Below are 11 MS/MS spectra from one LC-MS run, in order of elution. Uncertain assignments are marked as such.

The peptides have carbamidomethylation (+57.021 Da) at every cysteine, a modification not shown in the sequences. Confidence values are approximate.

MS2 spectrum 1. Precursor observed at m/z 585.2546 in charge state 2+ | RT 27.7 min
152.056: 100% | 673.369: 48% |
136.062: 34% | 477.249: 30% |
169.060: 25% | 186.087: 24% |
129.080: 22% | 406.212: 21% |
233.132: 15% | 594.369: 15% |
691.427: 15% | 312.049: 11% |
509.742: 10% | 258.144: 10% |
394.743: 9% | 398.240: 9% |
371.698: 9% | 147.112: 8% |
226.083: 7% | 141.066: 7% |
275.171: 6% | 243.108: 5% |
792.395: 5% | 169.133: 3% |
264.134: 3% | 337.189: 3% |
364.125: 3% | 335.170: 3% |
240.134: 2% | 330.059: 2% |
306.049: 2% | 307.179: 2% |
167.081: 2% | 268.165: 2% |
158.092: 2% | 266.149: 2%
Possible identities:
1. GQGSS[+79.9663]PVAMQK - 90%
2. GQGS[+79.9663]SPVAMQK - 5%
PTMs: phosphorylation on S5
Explained intensity: 42%
Source protein: Vinculin (VCL, P18206)
Species: Homo sapiens
Matched peaks, taking the likeliest candidate: 673.369 y6, 477.249 y4, 169.060 b2-NH3, 186.087 b2, 406.212 y3, 258.144 y2-NH3, 371.698 y7-H3PO4++, 147.112 y1, 226.083 b3-NH3, 275.171 y2, 243.108 b3, 337.189 y6++, 364.125 internal S[+79.9663]PV, 268.165 internal PVA, 158.092 a2

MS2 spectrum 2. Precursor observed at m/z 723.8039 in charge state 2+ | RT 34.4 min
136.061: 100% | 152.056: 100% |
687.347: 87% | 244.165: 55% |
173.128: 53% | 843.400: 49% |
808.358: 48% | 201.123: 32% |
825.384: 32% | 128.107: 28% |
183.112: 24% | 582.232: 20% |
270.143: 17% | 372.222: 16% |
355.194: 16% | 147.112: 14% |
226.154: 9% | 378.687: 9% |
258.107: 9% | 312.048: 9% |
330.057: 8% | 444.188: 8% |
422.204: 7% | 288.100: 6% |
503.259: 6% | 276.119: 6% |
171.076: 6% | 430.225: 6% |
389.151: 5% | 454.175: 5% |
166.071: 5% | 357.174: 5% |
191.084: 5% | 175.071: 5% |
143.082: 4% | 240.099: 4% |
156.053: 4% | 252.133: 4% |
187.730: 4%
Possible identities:
1. VTSSMSS[+79.9663]PSMQPK - 95%
2. VTSSMS[+79.9663]SPSMQPK - 5%
PTMs: phosphorylation on S7
Explained intensity: 51%
Source protein: Liprin-alpha-1 (PPFIA1, Q13136)
Species: Homo sapiens
Matched peaks, taking the likeliest candidate: 687.347 y6, 244.165 y2, 173.128 a2, 843.400 y8-H3PO4, 201.123 b2, 183.112 b2-H2O, 270.143 b3-H2O, 372.222 y3, 355.194 y3-NH3, 147.112 y1, 226.154 y2-H2O, 378.687 y7-H3PO4++, 258.107 internal TSS-H2O, 444.188 internal PSMQ, 422.204 y8-H3PO4++, 503.259 y4, 276.119 internal TSS, 357.174 b4-H2O, 175.071 internal SS

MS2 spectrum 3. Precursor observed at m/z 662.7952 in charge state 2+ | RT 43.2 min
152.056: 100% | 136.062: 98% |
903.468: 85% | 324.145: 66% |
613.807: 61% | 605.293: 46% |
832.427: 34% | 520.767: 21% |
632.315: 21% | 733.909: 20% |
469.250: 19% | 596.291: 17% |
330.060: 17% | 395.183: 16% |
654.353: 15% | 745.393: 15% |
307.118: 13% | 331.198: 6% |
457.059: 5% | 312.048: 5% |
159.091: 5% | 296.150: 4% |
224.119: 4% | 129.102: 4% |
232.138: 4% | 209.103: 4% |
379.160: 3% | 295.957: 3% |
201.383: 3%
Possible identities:
1. WHASLYPAS[+79.9663]GR - 99%
PTMs: phosphorylation on S9
Explained intensity: 50%
Source protein: Eukaryotic translation initiation factor 4E transporter (EIF4ENIF1, Q9NRA8)
Species: Homo sapiens
Matched peaks: 903.468 y9-H3PO4, 324.145 b2, 613.807 precursor-H3PO4++, 832.427 y8-H3PO4, 520.767 y10-H3PO4++, 632.315 y6-H3PO4, 469.250 y5-H3PO4, 395.183 b3, 745.393 y7-H3PO4, 159.091 imm W, 296.150 a2, 232.138 y2, 209.103 internal HA

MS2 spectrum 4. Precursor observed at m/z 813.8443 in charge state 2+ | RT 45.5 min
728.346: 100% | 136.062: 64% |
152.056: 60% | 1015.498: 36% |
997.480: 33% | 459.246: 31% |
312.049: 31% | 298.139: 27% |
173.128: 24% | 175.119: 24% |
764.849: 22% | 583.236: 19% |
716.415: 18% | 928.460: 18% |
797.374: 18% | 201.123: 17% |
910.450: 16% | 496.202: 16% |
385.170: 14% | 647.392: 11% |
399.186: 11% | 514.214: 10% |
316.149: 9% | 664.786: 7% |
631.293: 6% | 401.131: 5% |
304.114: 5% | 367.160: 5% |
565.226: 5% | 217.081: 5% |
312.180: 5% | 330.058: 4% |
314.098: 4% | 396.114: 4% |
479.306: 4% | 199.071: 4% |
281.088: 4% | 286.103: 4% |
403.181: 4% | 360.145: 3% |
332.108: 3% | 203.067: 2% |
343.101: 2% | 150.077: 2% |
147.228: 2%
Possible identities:
1. SLDSESIS[+79.9663]PGDFHR - 99%
PTMs: phosphorylation on S8
Explained intensity: 58%
Source protein: Rho GTPase-activating protein 29 (ARHGAP29, Q52LW3)
Species: Homo sapiens
Matched peaks: 728.346 y6, 997.480 y9-H3PO4, 459.246 y3, 298.139 b3-H2O, 173.128 a2, 175.119 y1, 764.849 precursor-H3PO4++, 797.374 y7-H3PO4, 201.123 b2, 910.450 y8-H3PO4, 496.202 y8-NH3++, 385.170 b4-H2O, 399.186 y7-H3PO4++, 514.214 b5-H2O, 316.149 b3, 631.293 y5, 304.114 internal SES, 217.081 internal SE, 312.180 y2, 314.098 internal DSE-H2O, 199.071 internal SE-H2O, 281.088 internal IS[+79.9663], 286.103 internal SES-H2O, 403.181 b4, 332.108 internal DSE, 203.067 internal DS

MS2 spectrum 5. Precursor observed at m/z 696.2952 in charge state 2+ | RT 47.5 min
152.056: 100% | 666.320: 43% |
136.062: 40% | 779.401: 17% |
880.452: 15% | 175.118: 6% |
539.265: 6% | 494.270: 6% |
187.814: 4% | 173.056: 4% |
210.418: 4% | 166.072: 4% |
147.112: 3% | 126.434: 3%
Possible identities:
1. TDS[+79.9663]QTIGDFATR - 85%
2. T[+79.9663]DSQTIGDFATR - 15%
PTMs: phosphorylation on S3
Explained intensity: 37%
Source protein: Isoform 2 of GRB2-associated-binding protein 1 (GAB1, Q13480-2)
Species: Homo sapiens
Matched peaks, taking the likeliest candidate: 666.320 y6, 779.401 y7, 880.452 y8, 175.118 y1, 539.265 y10-H3PO4++, 494.270 y4

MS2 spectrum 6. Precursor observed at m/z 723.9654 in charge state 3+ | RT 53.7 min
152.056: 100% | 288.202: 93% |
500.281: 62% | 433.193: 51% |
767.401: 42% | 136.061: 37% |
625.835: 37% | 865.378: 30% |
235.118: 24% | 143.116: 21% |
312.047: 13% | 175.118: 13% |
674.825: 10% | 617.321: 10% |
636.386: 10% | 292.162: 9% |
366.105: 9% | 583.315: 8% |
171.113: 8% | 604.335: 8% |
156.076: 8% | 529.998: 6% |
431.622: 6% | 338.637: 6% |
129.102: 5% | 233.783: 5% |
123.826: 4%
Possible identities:
1. GLPHWNS[+79.9663]QSSMPST[+79.9663]PDLR - 30%
2. GLPHWNSQS[+79.9663]SMPST[+79.9663]PDLR - 30%
3. GLPHWNSQSS[+79.9663]MPST[+79.9663]PDLR - 20%
Source protein: FERM domain-containing protein 4A (FRMD4A, Q9P2Q2)
Species: Homo sapiens
Matched peaks, taking the likeliest candidate: 288.202 y2, 500.281 y4, 433.193 y7++, 767.401 y7-H3PO4, 865.378 y7, 235.118 internal PH, 143.116 a2, 175.118 y1, 292.162 y5-H3PO4++, 366.105 internal PST[+79.9663], 583.315 y5-H3PO4, 171.113 b2

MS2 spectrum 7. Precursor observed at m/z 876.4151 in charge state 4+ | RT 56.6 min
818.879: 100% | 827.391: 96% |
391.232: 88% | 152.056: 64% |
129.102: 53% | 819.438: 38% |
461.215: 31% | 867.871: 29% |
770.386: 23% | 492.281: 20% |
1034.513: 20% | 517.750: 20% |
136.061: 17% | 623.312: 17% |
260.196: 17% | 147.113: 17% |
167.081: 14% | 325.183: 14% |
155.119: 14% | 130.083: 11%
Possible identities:
1. MPEANQLHLPNLNSQVDSPSSEKS[+79.9663]PVMTPFK - 25%
2. MPEANQLHLPNLNSQVDS[+79.9663]PSSEKSPVMTPFK - 20%
Matched peaks, taking the likeliest candidate: 391.232 y3, 129.102 y1-H2O, 819.438 y7, 461.215 b8++, 492.281 y4, 1034.513 b9, 517.750 b9++, 623.312 y5, 147.113 y1, 325.183 internal LPN

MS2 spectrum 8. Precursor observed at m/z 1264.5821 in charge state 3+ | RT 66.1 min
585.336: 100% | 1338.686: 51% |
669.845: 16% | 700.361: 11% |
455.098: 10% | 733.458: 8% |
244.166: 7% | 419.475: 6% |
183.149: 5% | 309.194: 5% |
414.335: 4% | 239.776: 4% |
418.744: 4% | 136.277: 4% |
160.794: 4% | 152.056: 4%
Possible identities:
1. AEPMPSASSAPPASSLYSS[+79.9663]PVNSSAPLAEDIDPELAR - 15%
2. AEPMPSASSAPPASSLY[+79.9663]SSPVNSSAPLAEDIDPELAR - 5%
3. AEPMPSASS[+79.9663]APPASSLYSSPVNSSAPLAEDIDPELAR - 5%
4. AEPMPS[+79.9663]ASSAPPASSLYSSPVNSSAPLAEDIDPELAR - 5%
Matched peaks, taking the likeliest candidate: 585.336 y5, 1338.686 y12, 669.845 y12++, 700.361 y6

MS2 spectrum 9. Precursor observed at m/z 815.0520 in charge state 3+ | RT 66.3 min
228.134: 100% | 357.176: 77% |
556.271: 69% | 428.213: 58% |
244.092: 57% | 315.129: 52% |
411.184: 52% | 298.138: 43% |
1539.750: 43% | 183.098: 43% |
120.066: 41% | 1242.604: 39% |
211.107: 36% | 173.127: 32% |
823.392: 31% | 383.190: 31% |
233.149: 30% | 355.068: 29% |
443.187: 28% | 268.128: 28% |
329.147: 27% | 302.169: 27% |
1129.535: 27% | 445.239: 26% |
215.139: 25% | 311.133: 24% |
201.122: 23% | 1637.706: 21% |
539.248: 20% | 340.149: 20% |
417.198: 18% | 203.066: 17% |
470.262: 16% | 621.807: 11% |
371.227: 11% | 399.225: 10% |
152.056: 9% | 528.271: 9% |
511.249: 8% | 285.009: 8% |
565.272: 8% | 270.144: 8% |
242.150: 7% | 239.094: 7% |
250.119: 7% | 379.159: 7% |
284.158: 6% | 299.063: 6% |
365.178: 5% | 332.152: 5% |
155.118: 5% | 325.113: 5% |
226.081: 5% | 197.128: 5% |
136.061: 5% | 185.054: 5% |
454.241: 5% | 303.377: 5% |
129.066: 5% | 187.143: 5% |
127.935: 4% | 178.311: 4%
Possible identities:
1. LNEAQPSTIATS[+79.9663]MRDSLIDSLT - 20%
2. LNEAQPSTIATSMRDS[+79.9663]LIDSLT - 20%
3. LNEAQPSTIAT[+79.9663]SMRDSLIDSLT - 15%
4. LNEAQPS[+79.9663]TIATSMRDSLIDSLT - 15%
Matched peaks, taking the likeliest candidate: 228.134 b2, 357.176 b3, 556.271 b5, 428.213 b4, 244.092 internal NE, 315.129 internal NEA, 411.184 b4-NH3, 120.066 y1, 211.107 b2-NH3, 173.127 internal SL-CO, 823.392 b8-H2O, 233.149 y2, 443.187 internal NEAQ, 329.147 internal EAQ, 302.169 y3-H2O, 215.139 y2-H2O, 311.133 internal EAQ-H2O, 201.122 internal SL, 539.248 b5-NH3, 340.149 b3-NH3, 417.198 y4-H2O, 203.066 internal DS, 470.262 internal PSTIA, 399.225 internal PSTI, 226.081 internal NE-H2O, 185.054 internal DS-H2O

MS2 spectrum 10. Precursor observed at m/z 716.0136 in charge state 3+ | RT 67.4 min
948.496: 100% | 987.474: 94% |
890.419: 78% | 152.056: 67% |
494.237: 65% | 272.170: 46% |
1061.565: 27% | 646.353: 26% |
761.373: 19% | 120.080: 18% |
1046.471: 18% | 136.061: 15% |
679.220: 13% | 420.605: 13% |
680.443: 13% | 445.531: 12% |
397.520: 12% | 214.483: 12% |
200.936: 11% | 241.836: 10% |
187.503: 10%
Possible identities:
1. FRLS[+79.9663]LFSDLPEDTELQR - 65%
2. FRLSLFS[+79.9663]DLPEDTELQR - 25%
Source protein: Rhotekin (RTKN, Q9BST9)
Species: Homo sapiens
Matched peaks, taking the likeliest candidate: 948.496 b8-H3PO4, 987.474 y8, 890.419 y7, 494.237 y8++, 1061.565 b9-H3PO4, 646.353 y5, 761.373 y6, 120.080 imm F, 1046.471 b8

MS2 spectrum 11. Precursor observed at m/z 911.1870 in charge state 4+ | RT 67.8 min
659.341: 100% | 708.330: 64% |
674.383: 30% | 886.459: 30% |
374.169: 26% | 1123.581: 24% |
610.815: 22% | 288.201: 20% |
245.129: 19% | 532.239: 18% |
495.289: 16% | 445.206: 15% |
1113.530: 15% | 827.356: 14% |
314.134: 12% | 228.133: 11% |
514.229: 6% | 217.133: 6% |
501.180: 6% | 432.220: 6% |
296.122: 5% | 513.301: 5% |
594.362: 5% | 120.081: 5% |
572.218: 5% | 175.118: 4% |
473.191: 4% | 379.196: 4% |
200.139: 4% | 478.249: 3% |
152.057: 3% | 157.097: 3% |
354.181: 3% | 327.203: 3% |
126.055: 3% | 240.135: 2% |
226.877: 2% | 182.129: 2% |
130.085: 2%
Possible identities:
1. QVVSVVQDEEVGLPFEASPESPPPAS[+79.9663]PDGVTEIR - 90%
PTMs: phosphorylation on S26
Explained intensity: 85%
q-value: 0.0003
Source protein: Protein Niban 2 (NIBAN2, Q96TA1)
Species: Homo sapiens
Matched peaks: 659.341 y13-H3PO4++, 708.330 y13++, 674.383 y6, 886.459 y8, 374.169 internal PFE, 610.815 y12-H3PO4++, 288.201 y2, 245.129 internal PF, 532.239 internal PFEAS, 495.289 b5-H2O, 445.206 internal PFEA, 1113.530 b10, 314.134 internal SPE, 228.133 b2, 217.133 internal PF-CO, 296.122 internal SPE-H2O, 513.301 b5, 594.362 b6-H2O, 120.081 imm F, 175.118 y1, 379.196 internal SPPP, 200.139 a2, 478.249 y9-H3PO4++, 157.097 internal VG, 327.203 b3

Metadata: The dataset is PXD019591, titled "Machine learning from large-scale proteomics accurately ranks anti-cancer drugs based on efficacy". The sample was obtained from Homo sapiens. Experimental condition: material: cancer cell line. The peptides come from proteins digested with trypsin. Analysis was carried out on Q Exactive Plus.